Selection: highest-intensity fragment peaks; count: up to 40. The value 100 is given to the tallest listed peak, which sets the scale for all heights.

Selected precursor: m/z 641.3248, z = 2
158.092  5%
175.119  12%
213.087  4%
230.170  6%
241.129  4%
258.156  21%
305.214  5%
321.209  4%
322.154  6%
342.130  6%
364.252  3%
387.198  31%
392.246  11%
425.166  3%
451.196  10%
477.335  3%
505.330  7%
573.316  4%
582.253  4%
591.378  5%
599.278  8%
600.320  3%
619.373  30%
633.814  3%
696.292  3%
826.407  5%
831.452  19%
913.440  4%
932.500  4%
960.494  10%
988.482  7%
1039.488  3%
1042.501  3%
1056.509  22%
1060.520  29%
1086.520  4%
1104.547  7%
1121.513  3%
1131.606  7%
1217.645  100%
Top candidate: [TMTpro]-SLNPDEM[Oxidation]R (confidence 0.99)
Modified residues: a TMTpro tag on the N-terminus and oxidation on M7
Theoretical neutral mass: 1280.6355 Da
Bond coverage: 6 of 7
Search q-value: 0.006
From protein: Importin subunit alpha-5 (Kpna1, Q60960)
Position in protein: 18-25
Protein's organism: Mus musculus
Precursor neutral mass: 1280.635 Da
Order not fixed by the main ion series: P4-D5
Identified fragments: {"158.092": "y1-NH3", "175.119": "y1", "258.156": "y2-CH4SO", "305.214": "whole tag", "322.154": "y2", "342.130": "int. PDE", "364.252": "a1", "387.198": "y3-CH4SO", "392.246": "b1", "451.196": "y3", "477.335": "a2", "505.330": "b2", "591.378": "a3", "599.278": "y5-CH4SO", "619.373": "b3", "826.407": "y7-CH4SO", "831.452": "b5", "932.500": "a6", "960.494": "b6"}

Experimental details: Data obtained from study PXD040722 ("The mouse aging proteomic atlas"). Sample: Mus musculus. Sample details: strain: C57BL/6J; genotype: wild type; mixed in run: ages 6, 15, 24 and 30 months. The sample was digested using trypsin. Note that the instrument was Orbitrap Fusion Lumos.